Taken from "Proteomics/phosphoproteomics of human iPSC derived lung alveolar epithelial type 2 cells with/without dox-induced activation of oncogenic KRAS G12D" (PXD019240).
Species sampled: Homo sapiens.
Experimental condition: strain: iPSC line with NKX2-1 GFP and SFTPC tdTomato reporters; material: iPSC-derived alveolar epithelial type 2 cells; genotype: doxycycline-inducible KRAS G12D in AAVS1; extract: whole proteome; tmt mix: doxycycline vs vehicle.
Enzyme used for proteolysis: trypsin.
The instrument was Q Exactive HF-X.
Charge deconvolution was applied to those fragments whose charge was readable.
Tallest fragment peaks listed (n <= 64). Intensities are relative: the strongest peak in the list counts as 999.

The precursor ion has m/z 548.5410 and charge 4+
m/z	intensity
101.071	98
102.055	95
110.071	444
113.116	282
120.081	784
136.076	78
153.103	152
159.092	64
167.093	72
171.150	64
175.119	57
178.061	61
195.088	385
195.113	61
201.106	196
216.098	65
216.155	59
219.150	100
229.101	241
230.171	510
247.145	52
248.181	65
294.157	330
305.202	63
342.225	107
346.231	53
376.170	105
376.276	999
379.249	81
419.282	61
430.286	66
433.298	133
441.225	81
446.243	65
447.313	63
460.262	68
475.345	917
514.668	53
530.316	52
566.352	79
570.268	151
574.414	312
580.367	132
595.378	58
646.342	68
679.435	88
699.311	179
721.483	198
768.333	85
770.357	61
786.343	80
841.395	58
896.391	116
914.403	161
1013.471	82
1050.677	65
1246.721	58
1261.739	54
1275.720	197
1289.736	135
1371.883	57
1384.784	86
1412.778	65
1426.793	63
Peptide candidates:
1. GHVFEESQVAGTPMFVVK[TMT6plex] (very strong)
Molecular formula: C97[13C]4H156N23[15N]O28S
Precursor error: +0.1 ppm
Bond coverage: 12 of 17
From protein: Elongation factor 2 (EEF2, P13639)
Taxon: Homo sapiens
Measured neutral mass: 2190.135 Da
Order taken from the database: G1-H2, A10-M14
Peaks accounted for: {"immonium Q": 101.071, "immonium E": 102.055, "immonium H": 110.071, "immonium F": 120.081, "a2": 167.093, "b2": 195.088, "PM-CO internal": 201.106, "SQ internal": 216.098, "VF-CO internal": 219.150, "PM internal": 229.101, "whole tag": 230.171, "VF internal": 247.145, "b3": 294.157, "PMF internal": 376.170, "y1": 376.276, "b4": 441.225, "y2": 475.345, "b5": 570.268, "y3": 574.414, "b6": 699.311, "y4": 721.483, "b7-H2O": 768.333, "b7": 786.343, "b8-H2O": 896.391, "b8": 914.403, "b9": 1013.471}